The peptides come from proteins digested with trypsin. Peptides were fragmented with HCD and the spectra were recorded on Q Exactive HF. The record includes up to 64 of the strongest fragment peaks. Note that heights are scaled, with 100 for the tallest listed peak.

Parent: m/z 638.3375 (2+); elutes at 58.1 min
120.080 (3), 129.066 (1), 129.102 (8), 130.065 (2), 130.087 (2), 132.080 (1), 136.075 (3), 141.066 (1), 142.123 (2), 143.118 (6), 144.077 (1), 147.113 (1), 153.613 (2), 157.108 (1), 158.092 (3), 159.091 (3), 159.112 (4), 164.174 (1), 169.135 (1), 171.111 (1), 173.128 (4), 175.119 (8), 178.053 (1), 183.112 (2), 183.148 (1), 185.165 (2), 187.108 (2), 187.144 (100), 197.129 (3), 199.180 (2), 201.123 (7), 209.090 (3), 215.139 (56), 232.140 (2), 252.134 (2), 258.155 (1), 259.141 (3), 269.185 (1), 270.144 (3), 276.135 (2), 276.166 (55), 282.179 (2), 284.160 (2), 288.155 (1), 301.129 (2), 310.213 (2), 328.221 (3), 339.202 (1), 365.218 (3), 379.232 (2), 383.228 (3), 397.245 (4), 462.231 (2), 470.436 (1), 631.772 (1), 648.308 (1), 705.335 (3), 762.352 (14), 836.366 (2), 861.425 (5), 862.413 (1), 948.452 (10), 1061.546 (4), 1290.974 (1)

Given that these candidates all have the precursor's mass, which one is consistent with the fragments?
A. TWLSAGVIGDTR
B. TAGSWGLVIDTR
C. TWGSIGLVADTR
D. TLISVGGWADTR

D fits best.

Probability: 99%
What each peak is: 187.14: a2, 215.14: b2, 276.17: y2, 762.35: y7, 948.45: y9, 175.12: y1, 201.12: internal IS, 861.43: y8, 397.25: b4-H2O, 1061.55: y10, 159.11: internal SV-CO, 173.13: internal IS-CO, 159.09: Imm-W, 158.09: y1-NH3, 197.13: b2-H2O, 259.14: y2-NH3, 328.22: b3, 705.34: y6, 183.11: internal IS-H2O, 301.13: internal GGW, 187.11: internal SV, 462.23: y4, 310.21: b3-H2O, 157.11: y1-H2O, 258.16: y2-H2O, 648.31: y5